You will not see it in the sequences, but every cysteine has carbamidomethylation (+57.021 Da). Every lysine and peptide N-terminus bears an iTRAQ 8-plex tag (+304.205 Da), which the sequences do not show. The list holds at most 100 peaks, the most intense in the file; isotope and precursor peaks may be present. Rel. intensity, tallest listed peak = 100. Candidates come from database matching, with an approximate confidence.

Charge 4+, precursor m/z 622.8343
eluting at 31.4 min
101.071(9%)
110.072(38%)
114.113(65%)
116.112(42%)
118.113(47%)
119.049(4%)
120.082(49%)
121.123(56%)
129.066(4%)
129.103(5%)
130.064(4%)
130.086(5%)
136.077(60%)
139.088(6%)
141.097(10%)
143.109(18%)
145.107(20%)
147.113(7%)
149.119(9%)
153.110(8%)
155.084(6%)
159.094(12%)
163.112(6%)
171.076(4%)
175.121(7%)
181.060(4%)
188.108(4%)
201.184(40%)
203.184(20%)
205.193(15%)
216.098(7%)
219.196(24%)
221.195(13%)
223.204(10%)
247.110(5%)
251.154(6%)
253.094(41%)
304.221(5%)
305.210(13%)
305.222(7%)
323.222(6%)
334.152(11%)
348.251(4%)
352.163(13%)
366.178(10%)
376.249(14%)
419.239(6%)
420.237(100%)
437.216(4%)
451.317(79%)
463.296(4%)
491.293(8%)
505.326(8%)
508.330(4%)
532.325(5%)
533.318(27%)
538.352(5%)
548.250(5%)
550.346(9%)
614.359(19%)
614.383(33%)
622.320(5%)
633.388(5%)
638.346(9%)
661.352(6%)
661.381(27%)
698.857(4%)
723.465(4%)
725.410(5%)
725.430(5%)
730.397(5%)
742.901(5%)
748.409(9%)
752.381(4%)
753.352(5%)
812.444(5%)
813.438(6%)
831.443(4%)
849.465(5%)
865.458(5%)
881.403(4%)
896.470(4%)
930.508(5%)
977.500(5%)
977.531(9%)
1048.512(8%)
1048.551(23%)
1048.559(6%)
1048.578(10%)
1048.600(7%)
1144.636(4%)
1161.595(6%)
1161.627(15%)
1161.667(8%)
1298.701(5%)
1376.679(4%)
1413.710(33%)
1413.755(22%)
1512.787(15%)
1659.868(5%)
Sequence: DLQSTQAIHDVFSQYK, firm, 99%
Mods: only the fixed ones
Explained intensity: 54%
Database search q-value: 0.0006
Protein: protein-histidine N-methyltransferase (SETD3, A0ABI7XIA0)
Residues: 214-229
Organism: Felis catus
Residues the ladder does not order: S13-Q14
Annotation:
m/z 101.07: immonium Q
m/z 110.07: immonium H
m/z 114.11: reporter ion
m/z 116.11: reporter ion
m/z 118.11: reporter ion
m/z 136.08: immonium Y
m/z 216.10: internal QS
m/z 253.09: internal HD
m/z 305.21: cleaved tag
m/z 352.16: internal HDV
m/z 366.18: internal IHD
m/z 420.24: b1
m/z 437.22: internal AIHD
m/z 451.32: y1
m/z 505.33: a2
m/z 533.32: b2
m/z 614.38: y2
m/z 633.39: a3
m/z 661.38: b3
m/z 698.86: b10-17^2
m/z 725.41: y3-17
m/z 730.40: b4-18
m/z 748.41: b4
m/z 812.44: y4-17
m/z 831.44: b5-18
m/z 849.47: b5
m/z 977.53: b6
m/z 1048.56: b7
m/z 1144.64: b8-17
m/z 1161.63: b8
m/z 1298.70: b9
m/z 1413.71: b10
m/z 1512.79: b11
m/z 1659.87: b12

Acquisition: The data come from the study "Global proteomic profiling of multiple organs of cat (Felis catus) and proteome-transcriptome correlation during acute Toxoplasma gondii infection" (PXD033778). The biological source of the sample is Felis catus. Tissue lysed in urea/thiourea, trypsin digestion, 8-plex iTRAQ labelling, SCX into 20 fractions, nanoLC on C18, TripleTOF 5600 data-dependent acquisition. Protease used: trypsin. Source instrument: TripleTOF 5600.